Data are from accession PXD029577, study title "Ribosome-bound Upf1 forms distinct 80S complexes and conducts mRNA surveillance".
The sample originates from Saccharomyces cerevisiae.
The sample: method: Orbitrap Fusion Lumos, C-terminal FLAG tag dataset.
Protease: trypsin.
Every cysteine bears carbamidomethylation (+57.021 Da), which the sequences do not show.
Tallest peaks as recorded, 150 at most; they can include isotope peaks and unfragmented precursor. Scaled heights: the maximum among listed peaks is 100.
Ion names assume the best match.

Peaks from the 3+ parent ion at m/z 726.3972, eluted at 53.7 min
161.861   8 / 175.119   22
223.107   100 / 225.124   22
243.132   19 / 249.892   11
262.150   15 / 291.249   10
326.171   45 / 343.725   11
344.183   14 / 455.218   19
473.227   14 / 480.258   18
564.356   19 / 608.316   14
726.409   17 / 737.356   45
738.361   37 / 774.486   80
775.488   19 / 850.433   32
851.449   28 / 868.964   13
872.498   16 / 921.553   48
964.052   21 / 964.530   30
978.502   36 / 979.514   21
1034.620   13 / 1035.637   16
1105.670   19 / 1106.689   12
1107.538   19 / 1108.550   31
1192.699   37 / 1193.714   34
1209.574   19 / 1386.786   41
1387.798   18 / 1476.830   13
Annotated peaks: 223.11 [a2]; 774.49 [y6]; 921.55 [y7]; 1386.79 [y12]; 1192.70 [y10]; 175.12 [y1]; 964.05 [y18 2+]; 564.36 [y4]; 775.49 [y6 13C]; 1105.67 [y9]; 1387.80 [y12 13C]; 1034.62 [y8]
Match: SYPSSLGVGHSALFPLIYIR
Estimated probability: 0.90
Mods: none | Elemental formula: C103H157N25O27 | Calculated monoisotopic mass: 2176.1681 Da | Bonds covered: 9 of 19 | Species: Saccharomyces cerevisiae | Measured neutral mass: 2176.170 Da